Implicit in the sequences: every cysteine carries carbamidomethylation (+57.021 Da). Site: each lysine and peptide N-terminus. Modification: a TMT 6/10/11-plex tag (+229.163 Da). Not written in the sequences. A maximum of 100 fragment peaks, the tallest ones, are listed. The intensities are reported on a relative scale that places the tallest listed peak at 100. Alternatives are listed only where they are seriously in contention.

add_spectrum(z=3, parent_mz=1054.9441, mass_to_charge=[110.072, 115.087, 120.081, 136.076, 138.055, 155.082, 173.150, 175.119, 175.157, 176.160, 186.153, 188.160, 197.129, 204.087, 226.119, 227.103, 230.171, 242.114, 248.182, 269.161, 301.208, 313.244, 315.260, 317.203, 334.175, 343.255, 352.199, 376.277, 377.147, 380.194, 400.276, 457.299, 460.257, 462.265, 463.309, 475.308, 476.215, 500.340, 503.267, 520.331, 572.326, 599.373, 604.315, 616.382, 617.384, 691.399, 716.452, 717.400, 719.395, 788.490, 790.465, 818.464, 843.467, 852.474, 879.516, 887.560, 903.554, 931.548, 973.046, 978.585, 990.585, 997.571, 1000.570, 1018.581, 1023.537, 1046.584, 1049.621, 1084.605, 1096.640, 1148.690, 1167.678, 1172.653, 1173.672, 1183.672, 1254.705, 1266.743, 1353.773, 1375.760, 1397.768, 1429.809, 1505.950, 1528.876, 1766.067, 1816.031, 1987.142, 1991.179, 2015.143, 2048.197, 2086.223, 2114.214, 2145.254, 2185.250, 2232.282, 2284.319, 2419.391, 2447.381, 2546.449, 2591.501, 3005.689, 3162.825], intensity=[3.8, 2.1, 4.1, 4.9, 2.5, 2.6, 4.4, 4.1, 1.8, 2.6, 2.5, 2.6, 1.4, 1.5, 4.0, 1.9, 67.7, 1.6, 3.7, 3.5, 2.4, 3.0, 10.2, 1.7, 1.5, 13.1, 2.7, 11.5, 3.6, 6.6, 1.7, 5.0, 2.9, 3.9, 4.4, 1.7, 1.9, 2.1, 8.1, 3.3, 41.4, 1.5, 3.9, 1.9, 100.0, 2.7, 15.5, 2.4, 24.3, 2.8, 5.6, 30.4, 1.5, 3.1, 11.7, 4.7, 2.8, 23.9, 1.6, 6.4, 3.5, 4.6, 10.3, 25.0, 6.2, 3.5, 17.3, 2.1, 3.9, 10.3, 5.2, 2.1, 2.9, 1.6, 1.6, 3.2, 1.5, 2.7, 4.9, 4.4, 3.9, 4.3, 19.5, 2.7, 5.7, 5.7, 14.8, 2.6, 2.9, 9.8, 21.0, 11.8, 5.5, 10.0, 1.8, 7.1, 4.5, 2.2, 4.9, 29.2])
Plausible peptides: {"INDFVLSPGPQPYKVAVYVPGSK": 0.99}
Backbone bonds with an ion: 20 of 22; Protein match: Eukaryotic translation initiation factor 2A (EIF2A, Q9BY44); Order taken from the database: P10-Q11, P12-Y13
Marked peaks:
ion	m/z
y4	617.38
cleaved tag	230.17
b3	572.33
b5	818.46
parent	3162.83
b7	1018.58
b4	719.40
b6	931.55
y16	2145.25
y12	1766.07
y8	1049.62
y5	716.45
b14	2015.14
b1	343.26
b16	2185.25
y6	879.52
y1	376.28
b7-H2O	1000.57
y9	1148.69
a1	315.26
b17	2284.32
b15	2114.21
b18	2447.38
int. PGPQ	380.19
y7	978.59
a14	1987.14
y14	1991.18
a5	790.47
y17	2232.28
b2	457.30
b11	1397.77
Imm-Y	136.08
int. PYKVAV	887.56
b19	2546.45
y2	463.31
Imm-F	120.08
int. PQ	226.12
y10	1505.95
int. NDF	377.15
a7	990.59
y3	520.33
a15	2086.22
a6	903.55
int. PYKVA	788.49
a4	691.40
int. PG	155.08
y15	2048.20
y20	2591.50
b16-NH3++	1084.61
b9	1172.65
int. NDFV	476.22
a18	2419.39
int. SPG	242.11
y21++	1353.77
y4-H2O	599.37
int. AVY	334.18
int. VP	197.13

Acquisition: Sample from Homo sapiens. Sample conditions: strain: iPSC line with NKX2-1 GFP and SFTPC tdTomato reporters; material: iPSC-derived alveolar epithelial type 2 cells; genotype: doxycycline-inducible KRAS G12D in AAVS1; extract: whole proteome; tmt mix: doxycycline vs vehicle. The proteins were cleaved with trypsin. Mass spectrometer: Q Exactive HF-X. Charge deconvolution was applied to those fragments whose charge was readable.